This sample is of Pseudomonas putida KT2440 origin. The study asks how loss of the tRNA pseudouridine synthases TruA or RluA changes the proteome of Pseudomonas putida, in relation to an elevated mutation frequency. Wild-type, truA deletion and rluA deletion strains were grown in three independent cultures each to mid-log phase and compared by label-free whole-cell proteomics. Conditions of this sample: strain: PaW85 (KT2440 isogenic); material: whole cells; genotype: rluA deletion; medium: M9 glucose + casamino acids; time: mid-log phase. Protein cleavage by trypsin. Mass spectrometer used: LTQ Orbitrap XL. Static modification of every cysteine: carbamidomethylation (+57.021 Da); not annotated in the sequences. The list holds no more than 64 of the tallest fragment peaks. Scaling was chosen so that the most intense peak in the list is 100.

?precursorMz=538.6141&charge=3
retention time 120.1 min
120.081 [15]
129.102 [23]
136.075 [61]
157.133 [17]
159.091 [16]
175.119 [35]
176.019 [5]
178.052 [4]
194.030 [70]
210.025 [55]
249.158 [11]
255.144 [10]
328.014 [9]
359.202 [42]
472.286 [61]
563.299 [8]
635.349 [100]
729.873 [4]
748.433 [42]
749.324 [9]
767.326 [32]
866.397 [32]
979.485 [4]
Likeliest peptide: EHGVQSEVLYLSPR - 0.90
Mass error: -0.3 ppm | Intensity explained: 64% | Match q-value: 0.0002 | Organism: Pseudomonas putida | Order not shown by the fragments: E1-E7, S12-P13
Peaks accounted for: 136.075 (immonium Y) | 175.119 (y1) | 255.144 (y2-NH3) | 359.202 (y3) | 472.286 (y4) | 635.349 (y5) | 748.433 (y6) | 749.324 (b7-H2O) | 767.326 (b7) | 866.397 (b8) | 979.485 (b9)